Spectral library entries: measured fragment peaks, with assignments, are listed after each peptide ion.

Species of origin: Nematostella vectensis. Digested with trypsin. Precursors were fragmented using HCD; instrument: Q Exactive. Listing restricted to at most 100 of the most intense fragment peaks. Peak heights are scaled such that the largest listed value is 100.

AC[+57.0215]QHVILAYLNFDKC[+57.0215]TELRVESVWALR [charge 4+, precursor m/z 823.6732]
m/z: 228.135 abundance: 8 annotation: internal-LN
m/z: 232.075 abundance: 23 annotation: b2
m/z: 237.135 abundance: 11 annotation: internal-HV
m/z: 249.100 abundance: 10 annotation: b4++
m/z: 308.172 abundance: 8
m/z: 360.135 abundance: 9 annotation: b3
m/z: 365.193 abundance: 4 annotation: internal-QHV
m/z: 391.198 abundance: 4 annotation: internal-YLN
m/z: 411.719 abundance: 4 annotation: b7++
m/z: 447.240 abundance: 9 annotation: b8++
m/z: 469.198 abundance: 15 annotation: a4
m/z: 484.327 abundance: 9
m/z: 497.190 abundance: 33 annotation: b4
m/z: 528.768 abundance: 16 annotation: b9++
m/z: 545.321 abundance: 4 annotation: y4
m/z: 568.264 abundance: 16 annotation: a5
m/z: 582.983 abundance: 28 annotation: y14+++
m/z: 596.261 abundance: 43 annotation: b5
m/z: 614.862 abundance: 73 annotation: y10++
m/z: 621.328 abundance: 9 annotation: y15+++
m/z: 670.351 abundance: 12 annotation: y16+++
m/z: 670.676 abundance: 14
m/z: 671.020 abundance: 8
m/z: 703.021 abundance: 8
m/z: 708.362 abundance: 32 annotation: y17+++
m/z: 709.344 abundance: 34 annotation: b6
m/z: 714.404 abundance: 10 annotation: y6-NH3
m/z: 715.869 abundance: 7 annotation: b12++
m/z: 729.908 abundance: 13 annotation: y12++
m/z: 730.410 abundance: 13 annotation: y12++ iso1
m/z: 733.893 abundance: 18 annotation: y24++++
m/z: 734.144 abundance: 16 annotation: y24++++ iso1
m/z: 734.395 abundance: 19 annotation: y24++++ iso2
m/z: 746.052 abundance: 17 annotation: y18+++
m/z: 761.413 abundance: 14
m/z: 761.655 abundance: 31
m/z: 761.904 abundance: 24
m/z: 765.911 abundance: 7 annotation: y25++++
m/z: 780.408 abundance: 8
m/z: 794.437 abundance: 13
m/z: 795.104 abundance: 4
m/z: 795.430 abundance: 11
m/z: 800.415 abundance: 24 annotation: y19+++
m/z: 800.937 abundance: 4
m/z: 801.672 abundance: 11
m/z: 805.920 abundance: 19 annotation: y26++++
m/z: 806.169 abundance: 23 annotation: y26++++ iso1
m/z: 806.418 abundance: 22 annotation: y26++++ iso2
m/z: 809.923 abundance: 45 annotation: y13++
m/z: 812.673 abundance: 4
m/z: 812.917 abundance: 9
m/z: 815.176 abundance: 9
m/z: 815.418 abundance: 15
m/z: 819.423 abundance: 26 annotation: parent-NH3++++
m/z: 819.668 abundance: 45 annotation: parent-NH3++++ iso1
m/z: 819.914 abundance: 37 annotation: parent-NH3++++ iso2
m/z: 861.781 abundance: 32 annotation: y21+++
m/z: 865.468 abundance: 4 annotation: y14-NH3++
m/z: 873.969 abundance: 58 annotation: y14++
m/z: 893.466 abundance: 71 annotation: b8
m/z: 899.479 abundance: 51 annotation: y22+++
m/z: 906.618 abundance: 4
m/z: 907.625 abundance: 13
m/z: 908.610 abundance: 6
m/z: 926.310 abundance: 13
m/z: 926.512 abundance: 24
m/z: 926.714 abundance: 21
m/z: 926.915 abundance: 23
m/z: 927.113 abundance: 7
m/z: 931.484 abundance: 41 annotation: y15++
m/z: 931.980 abundance: 66 annotation: y15++ iso1
m/z: 932.498 abundance: 58 annotation: y23+++
m/z: 951.468 abundance: 10
m/z: 959.531 abundance: 7 annotation: y8
m/z: 978.189 abundance: 45 annotation: y24+++
m/z: 1002.511 abundance: 8
m/z: 1005.017 abundance: 55 annotation: y16++
m/z: 1006.538 abundance: 8
m/z: 1014.874 abundance: 8
m/z: 1015.207 abundance: 21
m/z: 1015.857 abundance: 21
m/z: 1020.872 abundance: 16 annotation: y25+++
m/z: 1021.520 abundance: 17
m/z: 1032.502 abundance: 14 annotation: b17++
m/z: 1042.971 abundance: 4
m/z: 1053.526 abundance: 32 annotation: y17-NH3++
m/z: 1056.529 abundance: 57 annotation: b9
m/z: 1062.040 abundance: 100 annotation: y17++
m/z: 1098.549 abundance: 8
m/z: 1110.078 abundance: 9 annotation: y18-NH3++
m/z: 1110.567 abundance: 16
m/z: 1118.582 abundance: 34 annotation: y18++
m/z: 1169.619 abundance: 12 annotation: b10
m/z: 1192.117 abundance: 5
m/z: 1200.113 abundance: 19 annotation: y19++
m/z: 1235.640 abundance: 23 annotation: y20++
m/z: 1283.665 abundance: 8 annotation: b11
m/z: 1292.179 abundance: 11 annotation: y21++
m/z: 1293.160 abundance: 14
m/z: 1348.720 abundance: 14 annotation: y22++
Certainty: 0.99

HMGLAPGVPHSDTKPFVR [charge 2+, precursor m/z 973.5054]
m/z: 140.047 abundance: 11
m/z: 159.631 abundance: 3
m/z: 159.644 abundance: 4
m/z: 159.744 abundance: 2
m/z: 159.754 abundance: 2
m/z: 172.108 abundance: 2
m/z: 175.119 abundance: 15 annotation: y1
m/z: 193.109 abundance: 22
m/z: 227.824 abundance: 2
m/z: 235.121 abundance: 2 annotation: internal-PH
m/z: 241.112 abundance: 7 annotation: a2
m/z: 254.150 abundance: 1 annotation: internal-PGV
m/z: 266.080 abundance: 2
m/z: 269.106 abundance: 45 annotation: b2
m/z: 289.098 abundance: 1
m/z: 297.192 abundance: 2
m/z: 302.154 abundance: 5 annotation: internal-MGL
m/z: 307.105 abundance: 3
m/z: 308.116 abundance: 8 annotation: b3-H2O
m/z: 325.116 abundance: 3
m/z: 326.128 abundance: 15 annotation: b3
m/z: 379.207 abundance: 1
m/z: 397.167 abundance: 2
m/z: 411.218 abundance: 16 annotation: a4
m/z: 434.253 abundance: 2
m/z: 437.179 abundance: 2 annotation: internal-PHSD
m/z: 439.212 abundance: 37 annotation: b4
m/z: 465.230 abundance: 3
m/z: 482.255 abundance: 21 annotation: a5
m/z: 492.239 abundance: 3 annotation: b5-H2O
m/z: 495.295 abundance: 2
m/z: 510.250 abundance: 91 annotation: b5
m/z: 518.308 abundance: 17 annotation: y4
m/z: 564.300 abundance: 2
m/z: 592.315 abundance: 12 annotation: y10++
m/z: 607.300 abundance: 1 annotation: b6
m/z: 626.333 abundance: 1
m/z: 646.408 abundance: 2 annotation: y5
m/z: 664.328 abundance: 3 annotation: b7
m/z: 666.320 abundance: 2 annotation: internal-PHSDTK
m/z: 689.364 abundance: 3
m/z: 718.886 abundance: 15 annotation: y13++
m/z: 735.395 abundance: 14 annotation: a8
m/z: 745.387 abundance: 3 annotation: b8-H2O
m/z: 747.451 abundance: 28 annotation: y6
m/z: 754.400 abundance: 3 annotation: y14++
m/z: 754.905 abundance: 6 annotation: y14++ iso1
m/z: 763.391 abundance: 44 annotation: b8
m/z: 765.386 abundance: 1
m/z: 789.333 abundance: 2
m/z: 797.847 abundance: 10
m/z: 839.457 abundance: 16 annotation: y16++
m/z: 861.473 abundance: 2
m/z: 862.482 abundance: 2 annotation: y7
m/z: 904.977 abundance: 9 annotation: y17++
m/z: 949.509 abundance: 8 annotation: y8
m/z: 951.995 abundance: 2
m/z: 955.504 abundance: 2
m/z: 956.505 abundance: 5
m/z: 964.505 abundance: 19 annotation: parent-H2O++
m/z: 964.990 abundance: 15 annotation: parent-NH3++
m/z: 997.499 abundance: 3 annotation: b10
m/z: 1054.525 abundance: 2
m/z: 1086.573 abundance: 3 annotation: y9
m/z: 1183.622 abundance: 87 annotation: y10
m/z: 1199.565 abundance: 9 annotation: b12
m/z: 1282.703 abundance: 2
m/z: 1325.708 abundance: 6
m/z: 1326.695 abundance: 2
m/z: 1339.711 abundance: 11 annotation: y12
m/z: 1428.699 abundance: 5 annotation: b14
m/z: 1436.763 abundance: 100 annotation: y13
m/z: 1437.122 abundance: 2
m/z: 1490.801 abundance: 2
m/z: 1507.802 abundance: 25 annotation: y14
m/z: 1552.653 abundance: 2
m/z: 1621.872 abundance: 2
m/z: 1677.894 abundance: 20 annotation: y16
Certainty: 0.99

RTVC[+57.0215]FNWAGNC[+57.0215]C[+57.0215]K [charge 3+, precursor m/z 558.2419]
m/z: 120.081 abundance: 63 annotation: imm. F
m/z: 129.102 abundance: 34 annotation: y1-H2O
m/z: 130.065 abundance: 64
m/z: 130.086 abundance: 14 annotation: y1-NH3
m/z: 132.081 abundance: 12
m/z: 133.043 abundance: 14 annotation: imm. C(cam)
m/z: 136.076 abundance: 46
m/z: 143.118 abundance: 6
m/z: 147.113 abundance: 22 annotation: y1
m/z: 157.097 abundance: 4
m/z: 157.134 abundance: 3
m/z: 158.093 abundance: 5
m/z: 159.092 abundance: 100 annotation: imm. W
m/z: 159.112 abundance: 43
m/z: 170.060 abundance: 9
m/z: 171.113 abundance: 4
m/z: 171.150 abundance: 18
m/z: 173.129 abundance: 17
m/z: 175.119 abundance: 23
m/z: 178.065 abundance: 4
m/z: 185.165 abundance: 11
m/z: 186.124 abundance: 4
m/z: 187.089 abundance: 4
m/z: 187.108 abundance: 49
m/z: 199.071 abundance: 3
m/z: 199.144 abundance: 11
m/z: 199.180 abundance: 4
m/z: 201.123 abundance: 13
m/z: 207.113 abundance: 3
m/z: 239.114 abundance: 5
m/z: 244.165 abundance: 3
m/z: 249.159 abundance: 16
m/z: 253.114 abundance: 4
m/z: 259.132 abundance: 4 annotation: b4++
m/z: 262.118 abundance: 5
m/z: 272.171 abundance: 4
m/z: 284.103 abundance: 4
m/z: 286.176 abundance: 28
m/z: 307.143 abundance: 26 annotation: y2
m/z: 329.230 abundance: 4 annotation: a3
m/z: 332.101 abundance: 5 annotation: internal-GNC[+57.0215]
m/z: 357.224 abundance: 15 annotation: b3
m/z: 385.252 abundance: 6
m/z: 386.214 abundance: 43
m/z: 426.245 abundance: 5
m/z: 460.216 abundance: 11
m/z: 467.173 abundance: 13 annotation: y3
m/z: 471.255 abundance: 11
m/z: 474.219 abundance: 5
m/z: 482.726 abundance: 9 annotation: b7++
m/z: 495.732 abundance: 5
m/z: 501.244 abundance: 14
m/z: 517.256 abundance: 41 annotation: b4
m/z: 525.252 abundance: 5
m/z: 537.766 abundance: 4
m/z: 540.255 abundance: 10
m/z: 544.327 abundance: 3
m/z: 545.290 abundance: 15
m/z: 548.764 abundance: 22
m/z: 549.259 abundance: 26
m/z: 549.751 abundance: 9
m/z: 552.567 abundance: 14 annotation: parent-NH3+++
m/z: 555.363 abundance: 4
m/z: 564.186 abundance: 4 annotation: y4-NH3
m/z: 567.291 abundance: 4
m/z: 581.217 abundance: 10 annotation: y4
m/z: 616.271 abundance: 14
m/z: 621.213 abundance: 4 annotation: y5-NH3
m/z: 629.288 abundance: 4
m/z: 636.328 abundance: 13 annotation: a5
m/z: 638.239 abundance: 77 annotation: y5
m/z: 642.393 abundance: 4
m/z: 664.324 abundance: 18 annotation: b5
m/z: 697.849 abundance: 4
m/z: 708.384 abundance: 3
m/z: 709.274 abundance: 54 annotation: y6
m/z: 714.408 abundance: 4
m/z: 728.370 abundance: 3
m/z: 729.349 abundance: 30
m/z: 730.350 abundance: 41
m/z: 750.370 abundance: 5 annotation: a6
m/z: 753.405 abundance: 4
m/z: 757.421 abundance: 6
m/z: 767.384 abundance: 4
m/z: 768.376 abundance: 3
m/z: 778.366 abundance: 61 annotation: b6
m/z: 828.420 abundance: 16
m/z: 843.414 abundance: 5
m/z: 844.453 abundance: 11
m/z: 861.414 abundance: 4
m/z: 889.398 abundance: 5
m/z: 895.352 abundance: 13 annotation: y7
m/z: 906.425 abundance: 5
m/z: 914.448 abundance: 6
m/z: 915.466 abundance: 3
m/z: 927.496 abundance: 6
m/z: 928.491 abundance: 13
m/z: 936.446 abundance: 5 annotation: a7
m/z: 944.443 abundance: 3
m/z: 964.450 abundance: 4 annotation: b7
Certainty: 0.99